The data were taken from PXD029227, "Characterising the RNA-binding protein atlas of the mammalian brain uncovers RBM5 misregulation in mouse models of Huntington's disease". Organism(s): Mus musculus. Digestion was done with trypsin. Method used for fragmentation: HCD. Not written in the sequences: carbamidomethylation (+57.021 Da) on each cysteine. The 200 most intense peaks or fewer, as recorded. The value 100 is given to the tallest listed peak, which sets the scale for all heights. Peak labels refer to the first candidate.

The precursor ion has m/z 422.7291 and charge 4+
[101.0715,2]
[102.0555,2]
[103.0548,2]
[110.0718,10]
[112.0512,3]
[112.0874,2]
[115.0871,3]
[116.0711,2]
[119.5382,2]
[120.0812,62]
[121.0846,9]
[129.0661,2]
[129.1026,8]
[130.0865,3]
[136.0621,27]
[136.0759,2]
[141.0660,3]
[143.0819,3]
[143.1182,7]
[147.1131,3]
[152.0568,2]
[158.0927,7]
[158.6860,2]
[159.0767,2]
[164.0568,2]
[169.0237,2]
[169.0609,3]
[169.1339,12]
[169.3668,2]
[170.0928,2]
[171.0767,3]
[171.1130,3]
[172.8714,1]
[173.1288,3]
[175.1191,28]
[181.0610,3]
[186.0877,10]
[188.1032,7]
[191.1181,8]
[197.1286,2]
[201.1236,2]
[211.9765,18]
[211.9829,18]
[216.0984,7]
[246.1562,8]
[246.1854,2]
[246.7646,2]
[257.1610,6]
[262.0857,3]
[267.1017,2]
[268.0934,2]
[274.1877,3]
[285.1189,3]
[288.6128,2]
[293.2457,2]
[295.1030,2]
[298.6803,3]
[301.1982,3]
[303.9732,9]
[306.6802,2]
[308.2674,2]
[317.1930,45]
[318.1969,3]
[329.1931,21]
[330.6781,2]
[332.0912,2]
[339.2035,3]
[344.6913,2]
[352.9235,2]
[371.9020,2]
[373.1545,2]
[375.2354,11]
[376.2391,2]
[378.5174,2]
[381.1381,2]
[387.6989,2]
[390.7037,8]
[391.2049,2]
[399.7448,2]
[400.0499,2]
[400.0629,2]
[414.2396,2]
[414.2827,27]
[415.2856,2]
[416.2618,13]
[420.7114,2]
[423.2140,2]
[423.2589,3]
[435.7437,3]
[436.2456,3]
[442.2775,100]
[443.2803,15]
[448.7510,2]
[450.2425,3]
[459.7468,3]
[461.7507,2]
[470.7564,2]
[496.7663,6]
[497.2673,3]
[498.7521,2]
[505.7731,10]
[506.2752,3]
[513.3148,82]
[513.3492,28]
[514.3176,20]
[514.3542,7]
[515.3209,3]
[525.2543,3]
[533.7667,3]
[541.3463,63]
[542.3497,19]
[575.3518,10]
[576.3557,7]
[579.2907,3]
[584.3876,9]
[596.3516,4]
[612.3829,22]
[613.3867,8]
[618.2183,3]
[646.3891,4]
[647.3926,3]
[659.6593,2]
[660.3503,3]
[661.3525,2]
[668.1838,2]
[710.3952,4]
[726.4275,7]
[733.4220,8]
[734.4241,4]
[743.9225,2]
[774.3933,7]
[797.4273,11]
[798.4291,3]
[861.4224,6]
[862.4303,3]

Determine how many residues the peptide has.
It has 16 residues.

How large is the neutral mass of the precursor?
1686.887 Da. Working: subtract the proton mass 1.00728 from the m/z, then multiply by 4.

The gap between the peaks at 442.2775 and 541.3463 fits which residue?
That is a gap of 99.0688, so it matches valine (V) (residue mass 99.0684).

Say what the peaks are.
Imm-R-NH3: 112.0874
internal AA-CO: 115.0871
internal AA: 143.0819
internal VA-CO: 143.1182
y1-NH3: 158.0927
internal PV-CO: 169.1339
internal VA: 171.1130
y1: 175.1191
internal AN: 186.0877
internal NT-CO: 188.1032
internal PV: 197.1286
internal NT: 216.0984
y2: 246.1562
y5++: 257.1610
internal NM(ox): 262.0857
y6-CH4SO++: 298.6803
a3: 301.1982
y3: 317.1930
y3 isotope: 318.1969
b3: 329.1931
y6++: 330.6781
internal PVAA: 339.2035
y7++: 387.6989
b8++: 414.2396
a4: 414.2827
a4 isotope: 415.2856
y4: 416.2618
b4: 442.2775
b4 isotope: 443.2803
b9-H2O++: 448.7510
b10-H2O++: 505.7731
b10-H2O++ isotope: 506.2752
y5: 513.3148
a5: 513.3492
y5 isotope: 514.3176
a5 isotope: 514.3542
y5 2nd isotope: 515.3209
b5: 541.3463
b5 isotope: 542.3497
b11-H2O++: 579.2907
a6: 584.3876
y6-CH4SO: 596.3516
b6: 612.3829
b6 isotope: 613.3867
y6: 660.3503
y6 isotope: 661.3525
y7-CH4SO: 710.3952
b7: 726.4275
y7: 774.3933
y8-CH4SO: 797.4273
y8-CH4SO isotope: 798.4291
y8: 861.4224
y8 isotope: 862.4303

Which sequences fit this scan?
1. RTALVANTSNM(ox)PVAAR 0.99

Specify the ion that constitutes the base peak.
m/z: 442.2775 | Ion: b4 | Description: the first 4 residues (RTAL), charge 1+

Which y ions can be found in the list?
y1, y2, y3, y4, y5, y6, y7 and y8.

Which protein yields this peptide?
V-type proton ATPase catalytic subunit A (Atp6v1a, P50516), residues 308 to 323.